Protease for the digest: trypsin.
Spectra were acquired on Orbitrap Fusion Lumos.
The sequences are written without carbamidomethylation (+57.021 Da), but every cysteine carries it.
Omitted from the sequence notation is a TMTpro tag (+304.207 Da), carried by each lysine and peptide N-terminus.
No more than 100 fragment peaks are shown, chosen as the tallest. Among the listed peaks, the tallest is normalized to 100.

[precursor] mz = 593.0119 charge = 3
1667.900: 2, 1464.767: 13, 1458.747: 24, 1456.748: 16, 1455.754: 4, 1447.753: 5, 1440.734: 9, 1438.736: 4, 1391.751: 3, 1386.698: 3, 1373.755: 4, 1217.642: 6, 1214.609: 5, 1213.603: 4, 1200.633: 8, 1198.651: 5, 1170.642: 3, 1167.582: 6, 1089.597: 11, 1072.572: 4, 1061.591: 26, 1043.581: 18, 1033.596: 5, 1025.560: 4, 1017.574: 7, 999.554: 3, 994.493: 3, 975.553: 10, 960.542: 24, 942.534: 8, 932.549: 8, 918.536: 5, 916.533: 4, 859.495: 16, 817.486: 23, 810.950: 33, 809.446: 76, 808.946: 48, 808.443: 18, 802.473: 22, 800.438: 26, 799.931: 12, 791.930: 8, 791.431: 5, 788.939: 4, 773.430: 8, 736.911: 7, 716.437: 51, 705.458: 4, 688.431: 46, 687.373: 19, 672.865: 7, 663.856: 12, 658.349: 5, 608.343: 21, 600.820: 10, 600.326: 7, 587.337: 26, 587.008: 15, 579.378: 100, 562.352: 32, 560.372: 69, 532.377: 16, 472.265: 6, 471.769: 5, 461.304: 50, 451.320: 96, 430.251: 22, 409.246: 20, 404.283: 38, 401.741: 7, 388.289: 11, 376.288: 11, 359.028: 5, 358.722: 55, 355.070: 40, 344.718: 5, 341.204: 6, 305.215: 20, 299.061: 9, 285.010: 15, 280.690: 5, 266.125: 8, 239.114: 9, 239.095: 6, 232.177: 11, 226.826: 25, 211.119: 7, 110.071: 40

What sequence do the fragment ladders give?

The precursor sits at m/z 593.0119 with charge 3+, so the neutral mass is 1776.014 Da.

y fragments, read from the C-terminus, starting with one water and one proton (19.018):
y1 451.320: +432.302 = K(+304.21)
y2 579.378: +128.058 = Q
y3 716.437: +137.059 = H
y4 817.486: +101.049 = T
y5 918.536: +101.050 = T
y6 975.553: +57.017 = G
y7 1089.597: +114.044 = N
y ion 1373.755: +284.158 = a mass that would fit Q + R
Intact peptide (MH+) less the final y ion: 403.27 = V with the terminal +304.21

Stepping through the b ions from the N-terminus, beginning from a proton (1.007):
b1 404.283: +403.276 = V with the terminal +304.21
b2 461.304: +57.021 = G
b3 560.372: +99.068 = V
b4 688.431: +128.059 = Q
b5 802.473: +114.042 = N
b6 859.495: +57.022 = G
b7 960.542: +101.047 = T
b8 1061.591: +101.049 = T
b9 1198.651: +137.060 = H
Subtracting water and the last b ion from MH+: 560.36 = a mass that would fit K(+304.21) + Q

Result: VGVQNGTTHQK, 1776.014 Da (calculated).

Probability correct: 99%
Fragment ions:
110.071,H immonium
211.119,internal TH-CO
239.114,internal TH
266.125,internal HQ
305.215,whole tag
358.722,y3²⁺
376.288,a1
404.283,b1
409.246,y4²⁺
451.320,y1
461.304,b2
532.377,a3
560.372,b3
562.352,y2-NH3
579.378,y2
587.008,precursor-H2O³⁺
587.337,precursor-NH3³⁺
600.326,y8-H2O²⁺
600.820,y8-NH3²⁺
663.856,b10²⁺
687.373,y10²⁺
688.431,b4
716.437,y3
802.473,b5
817.486,y4
859.495,b6
918.536,y5
932.549,a7
942.534,b7-H2O
960.542,b7
975.553,y6
1033.596,a8
1043.581,b8-H2O
1061.591,b8
1072.572,y7-NH3
1089.597,y7
1198.651,b9
1200.633,y8-NH3
1373.755,y10